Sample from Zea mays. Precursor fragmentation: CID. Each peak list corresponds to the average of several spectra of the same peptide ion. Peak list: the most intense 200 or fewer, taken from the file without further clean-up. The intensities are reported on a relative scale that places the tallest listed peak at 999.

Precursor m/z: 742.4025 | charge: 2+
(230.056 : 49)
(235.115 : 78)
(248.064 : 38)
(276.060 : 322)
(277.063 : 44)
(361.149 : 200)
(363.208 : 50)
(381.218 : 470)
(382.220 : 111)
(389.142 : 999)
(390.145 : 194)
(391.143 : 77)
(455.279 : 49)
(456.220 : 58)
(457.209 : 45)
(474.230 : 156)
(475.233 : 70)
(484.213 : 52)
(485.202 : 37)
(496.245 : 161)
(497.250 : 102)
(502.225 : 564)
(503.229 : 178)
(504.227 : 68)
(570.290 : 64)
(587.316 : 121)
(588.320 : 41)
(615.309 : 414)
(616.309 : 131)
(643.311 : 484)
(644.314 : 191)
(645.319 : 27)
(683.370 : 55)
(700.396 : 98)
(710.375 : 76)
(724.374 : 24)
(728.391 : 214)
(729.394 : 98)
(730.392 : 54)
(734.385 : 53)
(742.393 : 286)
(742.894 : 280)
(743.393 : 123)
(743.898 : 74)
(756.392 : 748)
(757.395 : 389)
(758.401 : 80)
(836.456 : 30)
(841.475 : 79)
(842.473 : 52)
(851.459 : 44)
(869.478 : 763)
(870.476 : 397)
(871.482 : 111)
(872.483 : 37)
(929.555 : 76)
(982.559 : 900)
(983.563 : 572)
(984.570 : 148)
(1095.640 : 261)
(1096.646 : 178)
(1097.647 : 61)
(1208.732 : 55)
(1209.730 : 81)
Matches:
* C[+57.0215]DLILLLFDPHK (prob. 99%)
Elemental formula: C69H110N16O18S; Theoretical neutral mass: 1482.7905 Da; Share of listed intensity explained: 96%; Bonds covered: 8 of 11; Order not shown by the fragments: C1-D2, P10-K12
Annotation:
381.218  y(3)
496.245  y(4)
643.311  y(5)
756.392  y(6)
869.478  y(7)
982.559  y(8)
1095.640  y(9)
1208.732  y(10)
276.060  b(2)
389.142  b(3)
502.225  b(4)
615.309  b(5)
728.391  b(6)
841.475  b(7)
363.208  y(3)-H2O
851.459  y(7)-H2O
484.213  b(4)-H2O
710.375  b(6)-H2O
248.064  a(2)
361.149  a(3)
474.230  a(4)
587.316  a(5)
700.396  a(6)
742.393  prec++
235.115  internal PH
455.279  internal DLIL
277.063  b(2) isotope
382.220  y(3) isotope
390.145  b(3) isotope
391.143  b(3) 2nd isotope
475.233  a(4) isotope
497.250  y(4) isotope
503.229  b(4) isotope
504.227  b(4) 2nd isotope
588.320  a(5) isotope
616.309  b(5) isotope
644.314  y(5) isotope
645.319  y(5) 2nd isotope
729.394  b(6) isotope
730.392  b(6) 2nd isotope
742.894  prec++ isotope
743.393  prec++ 2nd isotope
743.898  prec++ 3rd isotope
757.395  y(6) isotope
758.401  y(6) 2nd isotope
842.473  b(7) isotope
870.476  y(7) isotope
871.482  y(7) 2nd isotope
872.483  y(7) 3rd isotope
983.563  y(8) isotope
984.570  y(8) 2nd isotope
1096.646  y(9) isotope
1097.647  y(9) 2nd isotope
1209.730  y(10) isotope